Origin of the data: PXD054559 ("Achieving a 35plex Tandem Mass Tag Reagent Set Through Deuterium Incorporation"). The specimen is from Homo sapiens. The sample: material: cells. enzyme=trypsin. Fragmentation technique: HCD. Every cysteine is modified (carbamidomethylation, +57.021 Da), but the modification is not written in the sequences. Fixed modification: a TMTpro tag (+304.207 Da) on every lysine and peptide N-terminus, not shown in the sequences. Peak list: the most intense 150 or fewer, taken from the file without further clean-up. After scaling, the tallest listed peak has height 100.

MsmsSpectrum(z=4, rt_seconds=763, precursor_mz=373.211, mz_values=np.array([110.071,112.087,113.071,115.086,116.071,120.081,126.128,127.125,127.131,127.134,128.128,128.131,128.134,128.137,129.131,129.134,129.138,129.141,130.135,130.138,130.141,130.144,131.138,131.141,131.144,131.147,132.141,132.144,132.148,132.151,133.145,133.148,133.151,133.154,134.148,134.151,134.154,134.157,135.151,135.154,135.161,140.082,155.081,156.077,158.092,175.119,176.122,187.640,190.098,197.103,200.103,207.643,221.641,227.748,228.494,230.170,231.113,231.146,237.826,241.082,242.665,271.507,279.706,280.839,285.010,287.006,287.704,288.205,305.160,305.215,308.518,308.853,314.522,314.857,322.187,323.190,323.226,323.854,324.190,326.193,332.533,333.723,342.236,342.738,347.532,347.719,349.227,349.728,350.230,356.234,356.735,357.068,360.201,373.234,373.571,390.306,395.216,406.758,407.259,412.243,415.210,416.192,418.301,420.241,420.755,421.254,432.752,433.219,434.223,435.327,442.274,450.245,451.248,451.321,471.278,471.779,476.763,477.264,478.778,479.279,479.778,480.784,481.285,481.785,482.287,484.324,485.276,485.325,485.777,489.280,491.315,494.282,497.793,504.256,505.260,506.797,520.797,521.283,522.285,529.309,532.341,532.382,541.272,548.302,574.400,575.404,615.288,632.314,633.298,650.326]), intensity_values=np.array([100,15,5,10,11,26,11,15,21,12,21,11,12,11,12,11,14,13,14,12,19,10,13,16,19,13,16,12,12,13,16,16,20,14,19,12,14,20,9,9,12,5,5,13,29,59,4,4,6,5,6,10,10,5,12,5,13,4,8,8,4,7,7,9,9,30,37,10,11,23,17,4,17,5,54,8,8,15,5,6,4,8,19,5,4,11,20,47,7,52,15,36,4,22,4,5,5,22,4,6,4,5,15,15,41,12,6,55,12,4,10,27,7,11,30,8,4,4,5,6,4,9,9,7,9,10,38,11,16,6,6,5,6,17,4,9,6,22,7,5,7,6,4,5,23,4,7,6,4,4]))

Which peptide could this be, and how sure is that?
#1 IRHEEAQFR [0.99]

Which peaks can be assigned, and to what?
y(1) (175.119), y(2) (322.187), y(3) (450.245), y(4) (521.283), y(5) (650.326), b(1) (418.301), b(2) (574.400), b(2)++ (287.704), b(3)++ (356.234), b(3)+++ (237.826), b(4)++ (420.755), b(4)+++ (280.839), b(5)++ (485.276), b(5)+++ (323.854), b(6)++ (520.797), b(6)+++ (347.532), y(1)-NH3 (158.092), y(2)-NH3 (305.160), y(3)-NH3 (433.219), y(4)-NH3 (504.256), y(5)-H2O (632.314), y(5)-NH3 (633.298), b(3)-NH3++ (347.719), b(4)-NH3++ (412.243), b(5)-NH3++ (476.763), a(1) (390.306), int. AQ (200.103), imm(H) (110.071), imm(R-NH3) (112.087), imm(F) (120.081), whole tag (305.215), reporter ion (126.128), reporter ion (127.125), reporter ion (127.131), reporter ion (127.134), reporter ion (128.128), reporter ion (128.131), reporter ion (128.134), reporter ion (128.137), reporter ion (129.131), reporter ion (129.134), reporter ion (129.138), reporter ion (129.141), reporter ion (130.135), reporter ion (130.138), reporter ion (130.141), reporter ion (130.144), reporter ion (131.138), reporter ion (131.141), reporter ion (131.144), reporter ion (131.147), reporter ion (132.141), reporter ion (132.144), reporter ion (132.148), reporter ion (132.151), reporter ion (133.145), reporter ion (133.148), reporter ion (133.151), reporter ion (133.154), reporter ion (134.148), reporter ion (134.151), reporter ion (134.154), reporter ion (134.157), reporter ion (135.151), reporter ion (135.154), reporter ion (135.161), y(1) M+1 (176.122), b(2)++ M+1 (288.205), y(2) M+1 (323.190), b(5)+++ M+1 (324.190), b(3)++ M+1 (356.735), b(4)++ M+1 (421.254), y(3)-NH3 M+1 (434.223), y(3) M+1 (451.248), b(5)-NH3++ M+1 (477.264), b(5)++ M+1 (485.777), y(4)-NH3 M+1 (505.260), y(4) M+1 (522.285), b(2) M+1 (575.404)

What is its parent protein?
Unhealthy ribosome biogenesis protein 2 homolog (URB2, Q14146), residues 380 to 388.

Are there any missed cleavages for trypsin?
Count: 1. Location: after R2.